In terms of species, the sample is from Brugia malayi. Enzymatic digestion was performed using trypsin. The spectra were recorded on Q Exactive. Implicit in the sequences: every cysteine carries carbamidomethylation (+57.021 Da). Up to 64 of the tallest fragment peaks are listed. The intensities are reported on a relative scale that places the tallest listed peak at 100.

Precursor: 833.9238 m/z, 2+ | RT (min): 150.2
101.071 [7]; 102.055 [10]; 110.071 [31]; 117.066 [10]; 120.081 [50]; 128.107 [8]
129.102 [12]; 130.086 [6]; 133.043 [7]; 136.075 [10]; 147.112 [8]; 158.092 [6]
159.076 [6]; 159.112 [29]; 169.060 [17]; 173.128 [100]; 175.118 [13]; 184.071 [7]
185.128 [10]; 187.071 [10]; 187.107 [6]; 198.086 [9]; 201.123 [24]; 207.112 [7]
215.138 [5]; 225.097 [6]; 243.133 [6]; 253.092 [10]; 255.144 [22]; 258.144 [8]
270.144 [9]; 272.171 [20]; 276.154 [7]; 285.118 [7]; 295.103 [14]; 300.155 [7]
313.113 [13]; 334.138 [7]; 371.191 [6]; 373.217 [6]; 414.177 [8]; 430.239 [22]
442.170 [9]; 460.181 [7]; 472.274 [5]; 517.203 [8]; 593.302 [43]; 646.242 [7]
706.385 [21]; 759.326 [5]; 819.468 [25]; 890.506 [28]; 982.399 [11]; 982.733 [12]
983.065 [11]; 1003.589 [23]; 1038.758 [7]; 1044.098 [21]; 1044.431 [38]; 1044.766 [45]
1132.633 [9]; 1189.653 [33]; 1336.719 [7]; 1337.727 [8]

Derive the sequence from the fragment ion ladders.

The precursor at m/z 833.9238 with charge 2+ has a neutral mass of 1665.833 Da.

y series, reading in from the C-terminus, initial value water plus a proton (19.018):
y1 175.118: +156.100 = R
y2 272.171: +97.053 = P
y3 373.217: +101.046 = T
y4 430.239: +57.022 = G
y5 593.302: +163.063 = Y
y6 706.385: +113.083 = L/I
y7 819.468: +113.083 = L/I
y8 890.506: +71.038 = A
y9 1003.589: +113.083 = L/I
y10 1132.633: +129.044 = E
y11 1189.653: +57.020 = G
y12 1336.719: +147.066 = F
Between the last y ion and the whole peptide (MH+): 330.12 = residues left unassigned

Combined: <gap 330.12>FGELALLYGTPR. These steps give only the mass of each gap. Read L as L or I.

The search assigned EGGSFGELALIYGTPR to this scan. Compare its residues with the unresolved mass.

- EGGS: calculated 330.118, observed 330.12
Its calculated mass is 1665.836 Da, and the precursor gives 1665.833.

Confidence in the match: 99%
Assignments:
- Imm-F, 120.081
- y5, 593.302
- y11, 1189.653
- y8, 890.506
- y7, 819.468
- y9, 1003.589
- y4, 430.239
- y2-17, 255.144
- y6, 706.385
- y2, 272.171
- b2-18, 169.060
- y1, 175.118
- b4-18, 313.113
- a1, 102.055
- internal LA, 185.128
- Imm-Y, 136.075
- b2, 187.071
- y10, 1132.633
- b6-18, 517.203
- y12 13C, 1337.727
- b7-18, 646.242
- internal GEL, 300.155
- b5-18, 460.181
- internal FGE, 334.138
- y12, 1336.719
- internal EL, 243.133
- y3, 373.217
- a2, 159.076
- y1-17, 158.092
- internal GELA, 371.191
- b8-18, 759.326
- internal EL-28, 215.138